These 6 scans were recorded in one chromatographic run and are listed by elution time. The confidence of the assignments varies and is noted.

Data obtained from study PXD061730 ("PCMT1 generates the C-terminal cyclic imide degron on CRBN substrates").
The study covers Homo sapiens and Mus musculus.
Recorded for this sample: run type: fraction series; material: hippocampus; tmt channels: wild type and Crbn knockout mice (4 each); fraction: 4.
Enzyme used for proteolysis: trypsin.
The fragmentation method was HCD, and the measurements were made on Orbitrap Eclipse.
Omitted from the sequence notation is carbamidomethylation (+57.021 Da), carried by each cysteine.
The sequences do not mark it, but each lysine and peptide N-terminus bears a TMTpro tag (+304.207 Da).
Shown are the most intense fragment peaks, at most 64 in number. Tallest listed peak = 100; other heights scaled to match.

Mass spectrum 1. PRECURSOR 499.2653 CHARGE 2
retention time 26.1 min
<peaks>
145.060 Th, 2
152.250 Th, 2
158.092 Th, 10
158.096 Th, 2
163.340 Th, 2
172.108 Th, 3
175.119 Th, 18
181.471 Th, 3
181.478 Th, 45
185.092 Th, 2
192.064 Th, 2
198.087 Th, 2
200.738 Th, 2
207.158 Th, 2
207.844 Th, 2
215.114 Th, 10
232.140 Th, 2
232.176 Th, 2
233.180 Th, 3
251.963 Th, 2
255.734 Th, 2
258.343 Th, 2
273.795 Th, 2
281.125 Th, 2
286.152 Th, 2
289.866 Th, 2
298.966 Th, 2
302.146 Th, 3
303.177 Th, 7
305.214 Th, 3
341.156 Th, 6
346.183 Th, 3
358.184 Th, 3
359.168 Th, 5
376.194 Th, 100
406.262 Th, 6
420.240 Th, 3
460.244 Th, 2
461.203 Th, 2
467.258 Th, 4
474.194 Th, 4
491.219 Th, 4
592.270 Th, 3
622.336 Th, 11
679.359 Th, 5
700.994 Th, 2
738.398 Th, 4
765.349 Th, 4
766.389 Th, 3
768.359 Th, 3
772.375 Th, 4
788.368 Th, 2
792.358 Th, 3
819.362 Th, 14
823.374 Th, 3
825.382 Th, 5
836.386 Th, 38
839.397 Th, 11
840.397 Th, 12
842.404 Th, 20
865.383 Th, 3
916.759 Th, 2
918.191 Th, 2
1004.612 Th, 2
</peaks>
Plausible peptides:
1. TTDGSGR, probability 99%
Bond coverage: 6 of 6 | Order not fixed by the main ion series: none
Peak annotations:
| m/z | ion |
|---|---|
| 175.119 | y(1) +R |
| 232.140 | y(2) +G |
| 376.194 | y(4) +GS |
| 491.219 | y(5) +D |
| 592.270 | y(6) +T |
| 406.262 | b(1) +T |
| 622.336 | b(3) +TD |
| 679.359 | b(4) +G |
| 766.389 | b(5) +S |
| 158.092 | y(1)-NH3 |
| 215.114 | y(2)-NH3 |
| 302.146 | y(3)-NH3 |
| 358.184 | y(4)-H2O |
| 359.168 | y(4)-NH3 |
| 474.194 | y(5)-NH3 |
| 738.398 | a(5) |
| 145.060 | int. GS |
| 305.214 | intact tag |

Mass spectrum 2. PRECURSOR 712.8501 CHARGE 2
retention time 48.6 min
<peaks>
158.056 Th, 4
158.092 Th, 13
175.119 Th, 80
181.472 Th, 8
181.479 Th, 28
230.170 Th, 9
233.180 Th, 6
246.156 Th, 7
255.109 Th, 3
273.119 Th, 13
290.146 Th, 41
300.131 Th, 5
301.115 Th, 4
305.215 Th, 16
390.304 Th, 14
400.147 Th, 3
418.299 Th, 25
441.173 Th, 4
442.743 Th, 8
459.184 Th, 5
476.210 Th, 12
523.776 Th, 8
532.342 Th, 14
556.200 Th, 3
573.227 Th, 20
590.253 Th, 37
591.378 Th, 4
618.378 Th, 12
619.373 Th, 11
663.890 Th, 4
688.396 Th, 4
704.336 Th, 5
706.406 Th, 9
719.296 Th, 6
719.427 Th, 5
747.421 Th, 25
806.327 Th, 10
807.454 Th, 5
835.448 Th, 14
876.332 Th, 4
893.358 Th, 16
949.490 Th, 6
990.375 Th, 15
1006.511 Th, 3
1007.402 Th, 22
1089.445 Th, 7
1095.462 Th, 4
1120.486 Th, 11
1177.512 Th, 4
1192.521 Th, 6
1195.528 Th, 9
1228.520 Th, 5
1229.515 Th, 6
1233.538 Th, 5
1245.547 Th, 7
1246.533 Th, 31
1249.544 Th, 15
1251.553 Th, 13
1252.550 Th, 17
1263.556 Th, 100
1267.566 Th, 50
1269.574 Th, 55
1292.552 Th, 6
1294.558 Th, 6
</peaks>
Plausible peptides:
1. LNSSENGEDR, probability 99%
Bond coverage: 9 of 9 | Order not fixed by the main ion series: none
Peak annotations:
| m/z | ion |
|---|---|
| 175.119 | y(1) +R |
| 290.146 | y(2) +D |
| 476.210 | y(4) +GE |
| 590.253 | y(5) +N |
| 719.296 | y(6) +E |
| 806.327 | y(7) +S |
| 893.358 | y(8) +S |
| 1007.402 | y(9) +N |
| 418.299 | b(1) +L |
| 532.342 | b(2) +N |
| 619.373 | b(3) +S |
| 706.406 | b(4) +S |
| 835.448 | b(5) +E |
| 949.490 | b(6) +N |
| 1006.511 | b(7) +G |
| 158.092 | y(1)-NH3 |
| 273.119 | y(2)-NH3 |
| 459.184 | y(4)-NH3 |
| 573.227 | y(5)-NH3 |
| 876.332 | y(8)-NH3 |
| 990.375 | y(9)-NH3 |
| 688.396 | b(4)-H2O |
| 390.304 | a(1) |
| 591.378 | a(3) |
| 807.454 | a(5) |
| 704.336 | prec-NH3²⁺ |
| 301.115 | int. ENG |
| 305.215 | intact tag |

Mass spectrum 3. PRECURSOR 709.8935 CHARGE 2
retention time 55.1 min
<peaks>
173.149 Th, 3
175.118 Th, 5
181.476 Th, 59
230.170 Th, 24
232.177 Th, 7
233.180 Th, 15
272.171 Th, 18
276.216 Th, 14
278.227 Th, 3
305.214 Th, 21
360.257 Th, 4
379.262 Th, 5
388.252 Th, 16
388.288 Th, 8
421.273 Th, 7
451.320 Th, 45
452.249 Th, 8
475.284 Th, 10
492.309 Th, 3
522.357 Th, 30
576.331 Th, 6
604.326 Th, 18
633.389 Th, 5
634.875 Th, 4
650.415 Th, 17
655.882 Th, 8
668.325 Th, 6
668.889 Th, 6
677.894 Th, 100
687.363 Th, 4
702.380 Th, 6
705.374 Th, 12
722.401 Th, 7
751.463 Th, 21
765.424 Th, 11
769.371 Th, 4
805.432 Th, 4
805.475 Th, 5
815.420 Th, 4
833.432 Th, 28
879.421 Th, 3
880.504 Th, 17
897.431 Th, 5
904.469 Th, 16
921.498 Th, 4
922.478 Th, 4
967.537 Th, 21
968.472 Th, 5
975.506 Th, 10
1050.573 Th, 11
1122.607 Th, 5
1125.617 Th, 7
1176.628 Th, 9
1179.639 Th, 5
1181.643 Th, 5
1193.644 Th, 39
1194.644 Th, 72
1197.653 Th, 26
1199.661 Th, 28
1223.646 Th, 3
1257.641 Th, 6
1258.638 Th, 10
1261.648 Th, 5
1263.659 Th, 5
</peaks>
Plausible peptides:
1. M(ox)SETQAK, probability 99%
Bond coverage: 6 of 6 | Order not fixed by the main ion series: none
Peak annotations:
| m/z | ion |
|---|---|
| 451.320 | y(1) +K |
| 522.357 | y(2) +A |
| 650.415 | y(3) +Q |
| 751.463 | y(4) +T |
| 880.504 | y(5) +E |
| 967.537 | y(6) +S |
| 452.249 | b(1) +M(ox) |
| 668.325 | b(3) +SE |
| 769.371 | b(4) +T |
| 897.431 | b(5) +Q |
| 968.472 | b(6) +A |
| 633.389 | y(3)-NH3 |
| 475.284 | b(2)-CH4SO |
| 604.326 | b(3)-CH4SO |
| 705.374 | b(4)-CH4SO |
| 833.432 | b(5)-CH4SO |
| 879.421 | b(5)-H2O |
| 904.469 | b(6)-CH4SO |
| 677.894 | prec-CH4SO²⁺ |
| 305.214 | intact tag |

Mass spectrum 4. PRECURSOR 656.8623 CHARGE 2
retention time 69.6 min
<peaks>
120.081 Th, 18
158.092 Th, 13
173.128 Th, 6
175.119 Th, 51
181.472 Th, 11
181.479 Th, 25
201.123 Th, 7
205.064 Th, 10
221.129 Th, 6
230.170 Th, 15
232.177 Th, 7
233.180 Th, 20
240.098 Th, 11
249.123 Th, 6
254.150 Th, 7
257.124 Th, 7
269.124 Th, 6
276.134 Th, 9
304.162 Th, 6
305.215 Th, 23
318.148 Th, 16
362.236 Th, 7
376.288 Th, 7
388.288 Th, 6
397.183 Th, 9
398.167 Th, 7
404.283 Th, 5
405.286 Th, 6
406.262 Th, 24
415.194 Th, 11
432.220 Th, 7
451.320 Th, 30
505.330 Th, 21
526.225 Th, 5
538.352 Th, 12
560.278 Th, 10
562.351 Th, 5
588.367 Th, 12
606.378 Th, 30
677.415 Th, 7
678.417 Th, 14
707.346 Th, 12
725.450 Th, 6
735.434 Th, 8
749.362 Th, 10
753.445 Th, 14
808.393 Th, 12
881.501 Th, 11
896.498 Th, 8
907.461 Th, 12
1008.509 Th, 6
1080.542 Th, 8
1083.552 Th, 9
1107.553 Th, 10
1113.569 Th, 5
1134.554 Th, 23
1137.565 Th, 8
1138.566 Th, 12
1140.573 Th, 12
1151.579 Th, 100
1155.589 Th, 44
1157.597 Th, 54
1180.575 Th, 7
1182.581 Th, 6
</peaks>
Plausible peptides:
1. TVTFQQER, probability 99%
Bond coverage: 7 of 7 | Order not fixed by the main ion series: none
Peak annotations:
| m/z | ion |
|---|---|
| 175.119 | y(1) +R |
| 304.162 | y(2) +E |
| 432.220 | y(3) +Q |
| 560.278 | y(4) +Q |
| 707.346 | y(5) +F |
| 808.393 | y(6) +T |
| 907.461 | y(7) +V |
| 406.262 | b(1) +T |
| 505.330 | b(2) +V |
| 606.378 | b(3) +T |
| 753.445 | b(4) +F |
| 881.501 | b(5) +Q |
| 158.092 | y(1)-NH3 |
| 415.194 | y(3)-NH3 |
| 588.367 | b(3)-H2O |
| 735.434 | b(4)-H2O |
| 725.450 | a(4) |
| 120.081 | F immonium |
| 305.215 | intact tag |

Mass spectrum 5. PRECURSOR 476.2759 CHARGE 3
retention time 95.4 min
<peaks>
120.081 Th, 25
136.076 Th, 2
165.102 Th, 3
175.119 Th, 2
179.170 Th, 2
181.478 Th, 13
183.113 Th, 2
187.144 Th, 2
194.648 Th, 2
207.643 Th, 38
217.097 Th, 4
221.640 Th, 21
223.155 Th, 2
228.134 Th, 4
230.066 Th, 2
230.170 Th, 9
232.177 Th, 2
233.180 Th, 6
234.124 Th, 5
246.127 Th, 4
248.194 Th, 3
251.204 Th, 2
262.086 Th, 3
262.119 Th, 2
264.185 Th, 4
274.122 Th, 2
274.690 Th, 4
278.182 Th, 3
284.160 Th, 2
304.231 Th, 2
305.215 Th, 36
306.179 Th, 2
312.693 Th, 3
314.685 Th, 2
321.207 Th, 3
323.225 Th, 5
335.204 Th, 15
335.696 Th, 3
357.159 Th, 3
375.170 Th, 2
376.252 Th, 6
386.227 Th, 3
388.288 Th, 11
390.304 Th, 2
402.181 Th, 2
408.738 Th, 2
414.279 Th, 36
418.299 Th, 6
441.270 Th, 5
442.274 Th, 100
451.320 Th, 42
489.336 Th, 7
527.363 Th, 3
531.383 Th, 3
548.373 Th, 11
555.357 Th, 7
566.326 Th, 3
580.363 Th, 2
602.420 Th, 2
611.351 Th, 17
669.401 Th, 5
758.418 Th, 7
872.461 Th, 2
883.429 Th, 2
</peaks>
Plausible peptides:
1. GIGHFCK, probability 75%
Peak annotations:
| m/z | ion |
|---|---|
| 451.320 | y(1) +K |
| 611.351 | y(2) +C |
| 306.179 | y(2)²⁺ |
| 758.418 | y(3) +F |
| 669.401 | b(4) |
| 335.204 | b(4)²⁺ |
| 408.738 | b(5)²⁺ +F |
| 120.081 | F immonium |
| 305.215 | intact tag |

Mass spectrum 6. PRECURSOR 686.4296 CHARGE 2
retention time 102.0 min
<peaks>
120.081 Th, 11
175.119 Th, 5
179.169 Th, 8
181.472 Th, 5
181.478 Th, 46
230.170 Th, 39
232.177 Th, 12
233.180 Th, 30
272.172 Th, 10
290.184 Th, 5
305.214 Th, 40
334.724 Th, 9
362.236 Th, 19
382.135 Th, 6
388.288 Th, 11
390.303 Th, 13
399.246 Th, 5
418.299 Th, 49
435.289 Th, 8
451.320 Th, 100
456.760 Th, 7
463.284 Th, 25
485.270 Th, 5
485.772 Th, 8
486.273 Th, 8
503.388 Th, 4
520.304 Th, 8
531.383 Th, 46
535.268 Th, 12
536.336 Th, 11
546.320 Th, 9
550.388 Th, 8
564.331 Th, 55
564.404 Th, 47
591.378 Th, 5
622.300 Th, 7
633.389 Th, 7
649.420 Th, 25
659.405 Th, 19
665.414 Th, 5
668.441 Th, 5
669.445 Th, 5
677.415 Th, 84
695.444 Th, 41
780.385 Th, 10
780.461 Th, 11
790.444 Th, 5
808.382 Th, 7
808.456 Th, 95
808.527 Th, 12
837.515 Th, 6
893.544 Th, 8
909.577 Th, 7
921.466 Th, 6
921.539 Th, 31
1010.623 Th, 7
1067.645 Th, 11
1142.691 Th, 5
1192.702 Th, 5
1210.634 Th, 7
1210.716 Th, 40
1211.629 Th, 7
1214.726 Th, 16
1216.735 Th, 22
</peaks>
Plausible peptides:
1. GTTLMIK, probability 99%
Bond coverage: 6 of 6 | Order not fixed by the main ion series: none
Peak annotations:
| m/z | ion |
|---|---|
| 451.320 | y(1) +K |
| 564.404 | y(2) +I |
| 695.444 | y(3) +M |
| 808.527 | y(4) +L |
| 909.577 | y(5) +T |
| 1010.623 | y(6) +T |
| 362.236 | b(1) +G |
| 463.284 | b(2) +T |
| 564.331 | b(3) +T |
| 677.415 | b(4) +L |
| 808.456 | b(5) +M |
| 921.539 | b(6) +I |
| 546.320 | b(3)-H2O |
| 659.405 | b(4)-H2O |
| 790.444 | b(5)-H2O |
| 435.289 | a(2) |
| 536.336 | a(3) |
| 649.420 | a(4) |
| 780.461 | a(5) |
| 893.544 | a(6) |
| 305.214 | intact tag |